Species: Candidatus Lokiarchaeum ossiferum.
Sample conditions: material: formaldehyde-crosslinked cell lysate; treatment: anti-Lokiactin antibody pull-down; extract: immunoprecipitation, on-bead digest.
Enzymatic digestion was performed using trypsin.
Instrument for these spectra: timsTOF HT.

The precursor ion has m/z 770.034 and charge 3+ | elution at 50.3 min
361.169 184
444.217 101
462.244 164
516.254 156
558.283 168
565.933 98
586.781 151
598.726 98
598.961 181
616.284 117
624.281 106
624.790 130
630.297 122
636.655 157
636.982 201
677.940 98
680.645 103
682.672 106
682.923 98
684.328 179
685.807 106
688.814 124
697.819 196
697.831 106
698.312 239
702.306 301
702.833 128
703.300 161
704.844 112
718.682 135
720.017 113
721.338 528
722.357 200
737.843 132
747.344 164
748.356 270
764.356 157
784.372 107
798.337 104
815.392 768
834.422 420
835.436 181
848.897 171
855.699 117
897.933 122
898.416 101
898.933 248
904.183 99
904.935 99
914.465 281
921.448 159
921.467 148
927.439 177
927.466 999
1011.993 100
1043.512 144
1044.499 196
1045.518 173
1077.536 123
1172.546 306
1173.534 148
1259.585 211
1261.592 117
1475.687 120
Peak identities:
361.169,b5++
516.254,b8-H2O++
558.283,b4
586.781,y9++
624.790,b10-NH3++
630.297,y10++
685.807,y11-NH3++
688.814,b11-H2O++
697.819,b11++
702.306,y5
721.338,b5
737.843,y12++
747.344,b12++
764.356,prec-NH3+++
815.392,y6
834.422,b6
914.465,y7
921.467,b7
1043.512,y8
1172.546,y9
1259.585,y10
1475.687,b12-H2O
Suggested sequence: RWNTYLSQSEEVINYYDK, 99%
PTMs: none | Formula: C104H150N26O34 | Calculated mass: 2307.0808 Da | Cleavages seen: 10 of 17 | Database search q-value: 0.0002 | Protein match: Adenylate kinase (adk, A0ABY6HNS1) | Position in protein: 171-188 | Taxon: Candidatus Lokiarchaeum | Order not shown by the fragments: R1-T4, N14-K18